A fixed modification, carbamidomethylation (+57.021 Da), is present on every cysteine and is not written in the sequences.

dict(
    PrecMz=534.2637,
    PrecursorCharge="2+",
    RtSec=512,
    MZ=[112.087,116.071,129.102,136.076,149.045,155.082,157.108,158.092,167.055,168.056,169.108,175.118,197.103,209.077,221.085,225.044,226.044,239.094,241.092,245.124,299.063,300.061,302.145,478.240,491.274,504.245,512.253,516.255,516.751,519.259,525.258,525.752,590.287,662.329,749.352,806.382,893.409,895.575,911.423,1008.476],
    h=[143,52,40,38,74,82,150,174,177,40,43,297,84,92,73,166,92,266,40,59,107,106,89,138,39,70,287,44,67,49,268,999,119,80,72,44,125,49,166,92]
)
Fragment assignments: 175.118 = y1 +R; 590.287 = y6; 911.423 = y9 +GYT; 478.240 = b4; 662.329 = b6 +PS; 749.352 = b7 +S; 806.382 = b8 +G; 893.409 = b9 +S; 157.108 = y1-18; 158.092 = y1-17; 245.124 = y2-17; 302.145 = y3-17; 197.103 = b2-17; 525.258 = parent-18^2+; 525.752 = parent-17^2+; 112.087 = imm R-17; 136.076 = imm Y
Best candidate: RGYTPSSGSR, 0.99
Mods: none
Molecular formula: C43H70N16O16
Precursor mass error: -2.5 ppm
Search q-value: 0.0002
Precursor neutral mass: 1066.513 Da
Residues the ladder does not order: G2-T4, P5-S6

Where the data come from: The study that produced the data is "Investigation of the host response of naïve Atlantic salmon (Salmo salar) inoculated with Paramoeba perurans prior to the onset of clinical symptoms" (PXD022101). Material from Salmo salar was analysed. Conditions of this sample: material: blood serum. The protein sample was treated with trypsin for digestion. Peptides were fragmented with HCD and the spectra were recorded on Q Exactive.